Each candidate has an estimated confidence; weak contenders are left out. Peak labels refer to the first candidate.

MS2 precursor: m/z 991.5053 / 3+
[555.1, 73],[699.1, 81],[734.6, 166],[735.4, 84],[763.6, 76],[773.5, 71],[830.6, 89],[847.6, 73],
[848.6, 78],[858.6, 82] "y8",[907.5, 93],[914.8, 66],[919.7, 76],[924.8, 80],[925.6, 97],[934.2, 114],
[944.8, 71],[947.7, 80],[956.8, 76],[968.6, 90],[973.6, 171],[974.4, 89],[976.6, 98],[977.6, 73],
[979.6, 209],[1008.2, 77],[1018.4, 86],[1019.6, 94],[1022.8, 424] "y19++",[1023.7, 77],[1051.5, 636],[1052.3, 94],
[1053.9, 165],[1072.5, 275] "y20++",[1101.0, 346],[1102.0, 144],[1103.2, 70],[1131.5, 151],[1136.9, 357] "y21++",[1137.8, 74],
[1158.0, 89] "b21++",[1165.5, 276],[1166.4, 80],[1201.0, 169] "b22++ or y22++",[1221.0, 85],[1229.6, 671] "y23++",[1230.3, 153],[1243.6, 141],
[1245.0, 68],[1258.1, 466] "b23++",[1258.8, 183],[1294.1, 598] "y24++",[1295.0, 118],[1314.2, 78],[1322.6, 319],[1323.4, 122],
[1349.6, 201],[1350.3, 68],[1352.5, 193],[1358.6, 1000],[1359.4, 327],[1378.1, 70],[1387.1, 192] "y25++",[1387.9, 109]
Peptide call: SLE(cam)EGQEVSFEIVEGNRGPQASNVVKL 0.20 / SLEE(cam)GQEVSFEIVEGNRGPQASNVVKL 0.05 / SLEEGQEVSFE(cam)IVEGNRGPQASNVVKL 0.05 / none of these 0.70
Same sequence; the site is what is uncertain.

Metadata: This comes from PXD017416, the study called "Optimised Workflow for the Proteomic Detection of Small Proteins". Sample: Bacillus subtilis subsp. subtilis str. 168. Cells sonicated; optional small-protein enrichment on 8.5 nm pore styrene-divinylbenzene resin; TCEP/iodoacetamide; digestion with trypsin, Lys-C or Arg-C (RapiGest in main experiment); C18 tips; nanoLC C18 20 cm; top20 CID on Orbitrap Elite or top10 HCD on Q Exactive. Sample conditions: strain: 168 trp+; material: cells (intracellular proteins); extract: Lys-C digest; method: LTQ Orbitrap Elite, CID. The proteins had been digested by trypsin. Spectra were acquired by CID fragmentation. MS2 resolution: low (0.5 m/z tolerance).